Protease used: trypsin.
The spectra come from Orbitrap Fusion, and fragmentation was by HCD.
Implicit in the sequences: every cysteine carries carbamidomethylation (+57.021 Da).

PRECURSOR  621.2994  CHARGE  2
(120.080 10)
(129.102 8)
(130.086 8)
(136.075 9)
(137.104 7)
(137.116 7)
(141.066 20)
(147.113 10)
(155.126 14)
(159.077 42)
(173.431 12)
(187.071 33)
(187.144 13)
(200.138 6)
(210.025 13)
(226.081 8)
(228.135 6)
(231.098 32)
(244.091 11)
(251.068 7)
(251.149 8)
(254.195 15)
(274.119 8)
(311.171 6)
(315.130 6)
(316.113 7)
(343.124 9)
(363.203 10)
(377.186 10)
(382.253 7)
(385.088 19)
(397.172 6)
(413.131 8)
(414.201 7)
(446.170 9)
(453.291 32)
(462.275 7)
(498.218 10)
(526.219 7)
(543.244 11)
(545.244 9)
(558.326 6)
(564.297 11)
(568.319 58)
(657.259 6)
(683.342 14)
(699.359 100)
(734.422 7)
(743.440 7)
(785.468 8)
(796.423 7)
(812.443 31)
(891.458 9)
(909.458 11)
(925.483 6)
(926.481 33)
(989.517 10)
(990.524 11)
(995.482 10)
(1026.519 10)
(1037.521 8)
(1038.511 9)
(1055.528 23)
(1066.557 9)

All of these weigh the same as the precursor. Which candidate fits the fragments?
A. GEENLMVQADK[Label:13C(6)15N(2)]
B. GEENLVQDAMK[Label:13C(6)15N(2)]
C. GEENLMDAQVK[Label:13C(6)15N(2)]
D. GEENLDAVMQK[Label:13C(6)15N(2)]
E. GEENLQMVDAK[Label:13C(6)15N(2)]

C, GEENLMDAQVK[Label:13C(6)15N(2)]. Matches (b and y ions) = 9 for A, 8 for B, 12 for C, 8 for D and 8 for E.

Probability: 99%
Annotated peaks: 137.116: y1-H2O, 155.126: y1, 159.077: a2, 187.071: b2, 200.138: internal NL-CO, 226.081: internal EN-H2O, 228.135: internal NL, 244.091: internal EN, 254.195: y2, 315.130: internal DAQ, 316.113: b3, 382.253: y3, 413.131: b4-NH3, 414.201: internal DAQV, 446.170: internal MDAQ, 453.291: y4, 526.219: b5-NH3, 543.244: b5, 568.319: y5, 657.259: b6-NH3, 699.359: y6, 812.443: y7, 909.458: y8-NH3, 926.481: y8, 1037.521: y9-H2O, 1038.511: y9-NH3, 1055.528: y9